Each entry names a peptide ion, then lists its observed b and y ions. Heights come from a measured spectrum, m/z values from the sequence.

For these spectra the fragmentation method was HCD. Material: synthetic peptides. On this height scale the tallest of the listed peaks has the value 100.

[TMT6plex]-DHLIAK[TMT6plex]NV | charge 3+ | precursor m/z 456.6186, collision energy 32
118.086, 1 y1
232.129, 3 y2
241.632, 19 b2²⁺
298.174, 31 b3²⁺
345.197, 13 b1
354.716, 6 b4²⁺
390.234, 3 b5²⁺
482.256, 100 b2
568.863, 4 b6²⁺
589.387, 18 y3
595.340, 38 b3
625.885, 1 b7²⁺
660.424, 46 y4
708.424, 2 b4
773.508, 11 y5

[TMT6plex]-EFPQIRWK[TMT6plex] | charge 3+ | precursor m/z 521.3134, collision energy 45
359.213, 69 b1
376.276, 37 y1
416.274, 3 y4²⁺
500.793, 4 b6²⁺
506.281, 100 b2
528.829, 10 y6²⁺
562.355, 36 y2
602.364, 13 y7²⁺
603.334, 14 b3
718.456, 1 y3
731.393, 24 b4
844.477, 5 b5
959.599, 1 y5
1056.652, 5 y6
1203.720, 1 y7

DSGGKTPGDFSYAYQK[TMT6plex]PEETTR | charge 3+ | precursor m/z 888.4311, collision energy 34
175.119, 52 y1
223.106, 4 b5²⁺
276.167, 12 y2
377.214, 38 y3
506.257, 42 y4
525.230, 14 b11²⁺
545.309, 16 y7²⁺
609.338, 16 y8²⁺
635.299, 5 y5
690.870, 23 y9²⁺
726.388, 12 y10²⁺
732.352, 100 y6
807.920, 9 y11²⁺
851.436, 7 y12²⁺
924.970, 35 y13²⁺
966.470, 27 b16²⁺
1049.453, 25 b11
1059.521, 8 y16²⁺
1089.610, 18 y7
1144.039, 3 b19²⁺
1202.603, 3 y19²⁺
1217.669, 16 y8
1245.087, 15 b21²⁺
1283.554, 15 b13
1380.732, 13 y9
1446.617, 4 b14
1574.676, 4 b15
1614.833, 3 y11
1701.865, 3 y12

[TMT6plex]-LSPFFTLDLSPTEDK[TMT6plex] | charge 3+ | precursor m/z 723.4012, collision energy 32
343.254, 8 b1
376.276, 37 y1
409.727, 48 y5²⁺
430.286, 11 b2
453.243, 22 y6²⁺
491.303, 22 y2
620.345, 17 y3
674.407, 31 b4
721.393, 22 y4
818.446, 100 y5
821.476, 44 b5
905.478, 42 y6
922.524, 25 b6
1035.608, 8 b7
1133.589, 6 y8
1150.635, 42 b8
1263.719, 12 b9
1350.751, 12 b10

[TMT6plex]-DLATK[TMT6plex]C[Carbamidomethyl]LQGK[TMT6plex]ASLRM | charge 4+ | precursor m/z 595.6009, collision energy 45
150.058, 7 y1
306.159, 5 y2
345.197, 100 b1
419.243, 4 y3
458.281, 39 b2
494.316, 30 b5²⁺
496.300, 4 y7²⁺
506.276, 7 y4
529.318, 35 b3
560.329, 19 y8²⁺
574.331, 21 b6²⁺
577.313, 9 y5
601.697, 6 b10³⁺
616.871, 10 y9²⁺
625.376, 4 b11³⁺
630.366, 11 b4
630.873, 6 b7²⁺
641.374, 2 y13³⁺
654.387, 4 b12³⁺
679.069, 3 y14³⁺
692.081, 4 b13³⁺
694.902, 4 b8²⁺
696.886, 3 y10²⁺
723.413, 5 b9²⁺
875.515, 3 y11²⁺
961.558, 2 y13²⁺
991.592, 4 y7
1119.651, 3 y8
1232.735, 2 y9
1392.765, 2 y10

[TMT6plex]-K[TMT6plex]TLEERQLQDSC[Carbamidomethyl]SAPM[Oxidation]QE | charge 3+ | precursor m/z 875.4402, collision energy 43
148.060, 19 y1
276.119, 27 y2
294.218, 8 b1²⁺
344.742, 11 b2²⁺
401.284, 14 b3²⁺
423.154, 38 y3
465.805, 24 b4²⁺
520.207, 54 y4
530.326, 16 b5²⁺
608.377, 38 b6²⁺
672.406, 14 b7²⁺
688.476, 14 b2
728.948, 11 b8²⁺
792.977, 19 b9²⁺
801.560, 11 b3
850.491, 100 b10²⁺
894.007, 19 b11²⁺
930.602, 24 b4
974.022, 16 b12²⁺
1017.538, 24 b13²⁺
1053.057, 5 b14²⁺
1059.645, 14 b5
1215.746, 3 b6

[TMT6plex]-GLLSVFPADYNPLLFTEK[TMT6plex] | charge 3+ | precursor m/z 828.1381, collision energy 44
287.192, 12 b1
376.276, 48 y1
400.276, 31 b2
505.318, 28 y2
513.360, 39 b3
600.392, 100 b4
606.366, 39 y3
699.460, 83 b5
753.434, 42 y4
846.529, 79 b6
866.518, 21 y5
943.581, 1 b7
979.603, 3 y6
1014.619, 3 b8
1076.655, 8 y7
1129.646, 23 b9
1292.709, 3 b10
1406.752, 6 b11

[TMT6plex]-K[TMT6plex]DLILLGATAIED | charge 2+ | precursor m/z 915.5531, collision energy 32
134.045, 1 y1
263.087, 8 y2
376.171, 7 y3
548.256, 1 y5
577.899, 69 b6²⁺
587.428, 5 b1
606.410, 73 b7²⁺
641.929, 100 b8²⁺
692.452, 100 b9²⁺
702.455, 12 b2
727.971, 57 b10²⁺
784.513, 14 b11²⁺
815.539, 6 b3
849.034, 11 b12²⁺
928.623, 13 b4
1041.707, 13 b5
1154.791, 10 b6
1211.813, 6 b7
1282.850, 7 b8
1383.898, 4 b9
1454.935, 2 b10

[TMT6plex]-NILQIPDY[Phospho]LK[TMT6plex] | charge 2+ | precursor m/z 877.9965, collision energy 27
344.213, 13 b1
376.276, 21 y1
457.297, 29 b2
472.738, 1 y5²⁺
489.360, 3 y2
570.381, 29 b3
698.440, 46 b4
732.389, 25 y3
811.524, 96 b5
847.416, 3 y4
944.469, 100 y5
1023.604, 13 b7
1057.553, 23 y6
1185.612, 2 y7
1298.696, 14 y8
1379.717, 3 b9
1411.780, 3 y9

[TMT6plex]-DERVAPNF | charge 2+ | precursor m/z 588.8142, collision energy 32
166.086, 10 y1
280.129, 15 y2
345.197, 62 b1
365.208, 10 b4²⁺
377.182, 65 y3
400.727, 35 b5²⁺
448.219, 16 y4
449.253, 15 b6²⁺
474.240, 15 b2
506.275, 46 b7²⁺
630.341, 7 b3
703.389, 15 y6
729.409, 7 b4
800.446, 22 b5
832.431, 100 y7

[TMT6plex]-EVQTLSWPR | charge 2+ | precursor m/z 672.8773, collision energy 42
175.119, 51 y1
272.172, 69 y2
359.213, 100 b1
458.281, 48 b2
545.283, 15 y4
586.340, 60 b3
658.367, 13 y5
687.387, 68 b4
759.415, 12 y6
800.472, 32 b5
887.504, 50 b6
986.542, 26 y8
1073.583, 1 b7

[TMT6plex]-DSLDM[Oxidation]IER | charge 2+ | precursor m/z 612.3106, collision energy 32
175.119, 55 y1
304.162, 3 y2
345.197, 20 b1
417.246, 4 y3
432.229, 6 b2
545.313, 8 b3
564.281, 29 y4
660.340, 100 b4
679.308, 2 y5
792.392, 2 y6
807.376, 18 b5
879.424, 8 y7
920.460, 8 b6
1049.502, 11 b7

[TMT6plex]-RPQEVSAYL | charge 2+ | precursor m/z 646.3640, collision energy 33
132.102, 8 y1
295.165, 38 y2
366.202, 1 y3
370.716, 16 b4²⁺
386.271, 11 b1
420.250, 12 b5²⁺
463.766, 38 b6²⁺
499.285, 100 b7²⁺
580.817, 94 b8²⁺
611.383, 2 b3
740.425, 5 b4
839.494, 5 b5
906.457, 2 y8
926.526, 8 b6
997.563, 28 b7
1160.626, 6 b8

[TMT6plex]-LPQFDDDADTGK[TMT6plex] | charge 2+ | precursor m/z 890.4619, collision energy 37
343.254, 100 b1
376.276, 15 y1
433.297, 23 y2
440.307, 4 b2
534.345, 69 y3
568.366, 9 b3
649.372, 18 y4
715.434, 3 b4
719.338, 6 y11²⁺
720.409, 36 y5
830.461, 9 b5
835.436, 22 y6
945.488, 7 b6
950.463, 21 y7
1060.515, 11 b7
1065.490, 14 y8
1131.552, 2 b8
1212.558, 20 y9
1246.579, 9 b9
1340.617, 3 y10
1347.627, 1 b10
1437.670, 44 y11